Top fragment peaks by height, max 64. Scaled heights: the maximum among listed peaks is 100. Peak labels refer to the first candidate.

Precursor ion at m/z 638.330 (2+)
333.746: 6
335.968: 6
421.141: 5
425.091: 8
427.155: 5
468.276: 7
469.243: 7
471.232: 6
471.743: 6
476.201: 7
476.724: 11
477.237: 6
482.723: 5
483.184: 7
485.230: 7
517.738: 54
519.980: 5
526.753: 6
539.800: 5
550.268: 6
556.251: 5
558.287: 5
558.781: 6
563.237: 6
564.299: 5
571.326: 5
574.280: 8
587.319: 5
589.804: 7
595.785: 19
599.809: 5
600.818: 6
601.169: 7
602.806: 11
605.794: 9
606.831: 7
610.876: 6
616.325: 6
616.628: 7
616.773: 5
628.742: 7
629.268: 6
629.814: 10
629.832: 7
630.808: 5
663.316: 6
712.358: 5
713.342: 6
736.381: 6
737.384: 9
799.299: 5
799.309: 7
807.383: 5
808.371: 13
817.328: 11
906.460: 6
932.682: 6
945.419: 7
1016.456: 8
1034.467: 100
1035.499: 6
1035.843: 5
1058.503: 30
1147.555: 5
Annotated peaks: y6 at 564.30; y8 +ED at 808.37; y10 +PE at 1034.47; y10^2 at 517.74; y11 +L at 1147.56; y11^2 at 574.28; b4 at 468.28; b6 +ED at 712.36; b10 at 1058.50; y10-18 at 1016.46; b9-18^2 at 485.23; precursor-17^2 at 629.81
Shortlist:
  KLPEEDSSTAKA [highly likely, 90%]
Mods: none | Theoretical neutral mass: 1274.6354 Da | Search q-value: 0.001 | Source protein: Molybdenum cofactor biosynthesis protein 1 (Mocs1, Q5RKZ7) | Protein positions: 280-291

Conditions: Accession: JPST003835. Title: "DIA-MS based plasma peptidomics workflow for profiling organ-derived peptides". Taxon: Mus musculus. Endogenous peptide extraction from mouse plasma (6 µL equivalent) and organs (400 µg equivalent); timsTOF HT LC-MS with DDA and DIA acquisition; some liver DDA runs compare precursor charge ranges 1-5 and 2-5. Recorded for this sample: material: liver; extract: endogenous peptide extract. Undigested sample; no protease applied. Recorded on timsTOF HT.